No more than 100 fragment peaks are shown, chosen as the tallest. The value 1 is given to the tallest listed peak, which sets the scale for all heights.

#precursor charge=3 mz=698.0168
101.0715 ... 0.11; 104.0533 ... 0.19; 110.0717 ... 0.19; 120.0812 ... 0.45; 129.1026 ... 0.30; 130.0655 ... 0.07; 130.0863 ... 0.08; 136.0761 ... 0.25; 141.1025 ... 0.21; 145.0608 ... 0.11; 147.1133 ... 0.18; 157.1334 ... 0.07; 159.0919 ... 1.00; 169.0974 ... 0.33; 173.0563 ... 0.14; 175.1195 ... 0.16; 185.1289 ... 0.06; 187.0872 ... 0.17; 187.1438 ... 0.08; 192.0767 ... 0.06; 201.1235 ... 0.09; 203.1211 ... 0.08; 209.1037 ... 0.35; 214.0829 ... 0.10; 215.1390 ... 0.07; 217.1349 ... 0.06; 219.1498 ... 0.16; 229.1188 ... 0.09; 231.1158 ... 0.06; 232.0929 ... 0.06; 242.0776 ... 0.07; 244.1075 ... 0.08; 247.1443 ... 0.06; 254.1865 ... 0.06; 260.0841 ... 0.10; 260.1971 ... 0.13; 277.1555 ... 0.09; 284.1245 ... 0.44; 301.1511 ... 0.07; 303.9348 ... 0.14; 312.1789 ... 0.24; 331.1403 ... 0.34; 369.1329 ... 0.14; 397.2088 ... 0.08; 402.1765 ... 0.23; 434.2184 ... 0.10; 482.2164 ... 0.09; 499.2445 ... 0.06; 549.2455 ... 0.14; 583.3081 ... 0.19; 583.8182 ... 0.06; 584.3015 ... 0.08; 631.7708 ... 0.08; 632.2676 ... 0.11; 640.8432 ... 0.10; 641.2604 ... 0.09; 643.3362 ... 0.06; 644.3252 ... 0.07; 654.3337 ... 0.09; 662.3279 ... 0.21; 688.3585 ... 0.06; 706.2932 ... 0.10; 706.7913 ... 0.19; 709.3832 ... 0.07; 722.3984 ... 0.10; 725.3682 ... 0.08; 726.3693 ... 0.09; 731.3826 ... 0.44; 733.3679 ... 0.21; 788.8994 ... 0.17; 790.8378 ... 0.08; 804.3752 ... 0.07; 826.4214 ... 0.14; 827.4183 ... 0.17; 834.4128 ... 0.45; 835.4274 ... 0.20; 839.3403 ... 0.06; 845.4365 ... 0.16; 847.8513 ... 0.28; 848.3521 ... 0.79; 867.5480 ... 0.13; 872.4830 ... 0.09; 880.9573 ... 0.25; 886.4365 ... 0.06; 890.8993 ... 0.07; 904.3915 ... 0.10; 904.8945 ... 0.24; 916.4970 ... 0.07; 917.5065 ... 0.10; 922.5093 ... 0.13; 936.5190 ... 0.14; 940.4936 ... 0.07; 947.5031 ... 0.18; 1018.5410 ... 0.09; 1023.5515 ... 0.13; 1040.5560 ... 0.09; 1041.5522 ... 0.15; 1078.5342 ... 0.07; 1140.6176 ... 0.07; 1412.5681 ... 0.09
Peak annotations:
101.0715,a1
104.0533,imm(M)
175.1195,y1
434.2184,y3
499.2445,b8-NH3(2+)
549.2455,y4
644.3252,b5
662.3279,y5
733.3679,y6
788.8994,y13(2+)
834.4128,y7
886.4365,b7
947.5031,y8
1078.5342,y9
Sequence: QKMQQLEQMLTALDQMR, good, 90%
Elemental formula: C86H150N26O28S3
Bond coverage: 11 of 16
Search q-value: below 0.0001
Observed mass: 2091.029 Da
Order taken from the database: Q1-Q4, L6-E7, Q15-M16
Another precursor seems to contribute: SGWAIDPFGHSPTMAYLLK, charge 3, m/z 697.68; its peaks: b2 145.0608, y1 147.1133, y2 260.1971, b3 331.1403, b4 402.1765, y8 936.5190, y9 1023.5515

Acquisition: Sample from Mus musculus. The sample: genotype: wild type; health: healthy. The digestion used trypsin. MS instrument: Q Exactive HF-X | fragmentation: HCD.